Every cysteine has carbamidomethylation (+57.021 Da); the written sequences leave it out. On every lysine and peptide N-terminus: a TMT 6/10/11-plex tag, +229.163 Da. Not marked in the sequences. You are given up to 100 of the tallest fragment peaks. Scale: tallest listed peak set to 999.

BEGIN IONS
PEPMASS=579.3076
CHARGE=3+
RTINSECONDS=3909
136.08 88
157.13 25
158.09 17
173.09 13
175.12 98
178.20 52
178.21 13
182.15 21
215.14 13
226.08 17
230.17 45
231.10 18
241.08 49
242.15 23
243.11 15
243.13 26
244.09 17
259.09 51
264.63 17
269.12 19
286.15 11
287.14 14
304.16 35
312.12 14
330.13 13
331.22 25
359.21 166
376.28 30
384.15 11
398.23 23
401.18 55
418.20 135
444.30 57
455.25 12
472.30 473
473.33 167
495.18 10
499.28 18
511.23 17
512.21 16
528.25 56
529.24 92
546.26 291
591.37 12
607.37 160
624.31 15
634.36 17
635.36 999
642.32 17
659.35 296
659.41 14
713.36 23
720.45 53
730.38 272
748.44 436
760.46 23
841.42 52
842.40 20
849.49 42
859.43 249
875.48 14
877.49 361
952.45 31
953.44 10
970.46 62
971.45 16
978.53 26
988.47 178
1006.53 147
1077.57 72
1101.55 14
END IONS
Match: ELYIEEALQNER (prob. 99%)
Modified residues: only the fixed ones; Elemental formula: C73[13C]4H123N18[15N]O26; Calculated mass: 1734.8991 Da; Error: +1.1 ppm; Share of listed intensity explained: 90%; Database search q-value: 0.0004; Source protein: Ethylmalonyl-CoA decarboxylase (Echdc1, Q9D9V3); Stretches of unproven order: none
Fragment ions:
ion	m/z
Y immonium	136.08
y1-17	158.09
y1	175.12
int. IE-28	215.14
int. NE-18	226.08
intact tag	230.17
int. EE-28	231.10
int. EE-18	241.08
int. LQ	242.15
int. QN	243.11
int. IE	243.13
int. NE	244.09
int. EE	259.09
y4-18(2+)	264.63
y2-18	286.15
y2-17	287.14
y2	304.16
int. EEA-18	312.12
int. EEA	330.13
a1	331.22
b1	359.21
y3-17	401.18
y3	418.20
a2	444.30
b2	472.30
y4-18	528.25
y4-17	529.24
y4	546.26
a3	607.37
b3	635.36
y5-17	642.32
y5	659.35
y6-17	713.36
a4	720.45
y6	730.38
b4	748.44
y7-18	841.42
y7-17	842.40
a5	849.49
y7	859.43
b5	877.49
y8-18	970.46
y8-17	971.45
a6	978.53
y8	988.47
b6	1006.53
b7	1077.57
y9	1101.55

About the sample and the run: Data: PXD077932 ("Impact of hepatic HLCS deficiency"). The sample was prepared from Mus musculus. Sample conditions: run type: fraction series; material: liver; genotype: Hlcs floxed; time: 24 h fasted; tmt mix: eGFP-injected control and iCre-injected Hlcs liver knockout; fraction: 21. The peptides result from digestion with trypsin. Run on Orbitrap Fusion Lumos, fragmented with HCD.